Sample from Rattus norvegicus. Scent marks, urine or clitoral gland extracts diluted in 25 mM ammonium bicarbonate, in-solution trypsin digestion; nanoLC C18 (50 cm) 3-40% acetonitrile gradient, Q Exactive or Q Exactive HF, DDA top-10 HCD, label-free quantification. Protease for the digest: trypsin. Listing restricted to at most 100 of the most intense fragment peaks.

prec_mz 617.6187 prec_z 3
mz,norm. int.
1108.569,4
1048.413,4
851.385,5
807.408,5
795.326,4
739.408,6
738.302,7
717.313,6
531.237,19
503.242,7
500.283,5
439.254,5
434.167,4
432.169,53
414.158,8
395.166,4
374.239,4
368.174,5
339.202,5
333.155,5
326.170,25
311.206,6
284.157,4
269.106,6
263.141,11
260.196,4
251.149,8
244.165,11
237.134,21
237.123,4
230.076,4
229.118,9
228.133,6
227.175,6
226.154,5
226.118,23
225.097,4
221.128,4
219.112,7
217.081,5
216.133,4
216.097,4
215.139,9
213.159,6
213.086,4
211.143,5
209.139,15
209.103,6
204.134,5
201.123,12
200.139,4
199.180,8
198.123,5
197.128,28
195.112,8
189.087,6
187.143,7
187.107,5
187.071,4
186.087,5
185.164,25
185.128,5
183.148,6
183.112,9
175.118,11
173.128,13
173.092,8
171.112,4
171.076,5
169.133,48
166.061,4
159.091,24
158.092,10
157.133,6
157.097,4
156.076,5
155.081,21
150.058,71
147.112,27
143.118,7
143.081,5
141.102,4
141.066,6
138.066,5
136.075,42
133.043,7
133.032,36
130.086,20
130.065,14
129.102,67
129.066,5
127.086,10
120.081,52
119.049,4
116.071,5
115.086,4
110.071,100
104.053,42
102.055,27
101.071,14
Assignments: 150.058 is y1, 263.141 is y2, 432.169 is b3, 531.237 is b4, 717.313 is b5, 1048.413 is b8, 414.158 is b3-18, 503.242 is a4, 326.170 is internal PVE, 368.174 is internal MHV, 439.254 is internal PVEL, 102.055 is immonium E, 104.053 is immonium M, 110.071 is immonium H, 136.075 is immonium Y, 159.091 is immonium W
Likeliest peptide: YMHVWSEDSKPVELM [80%]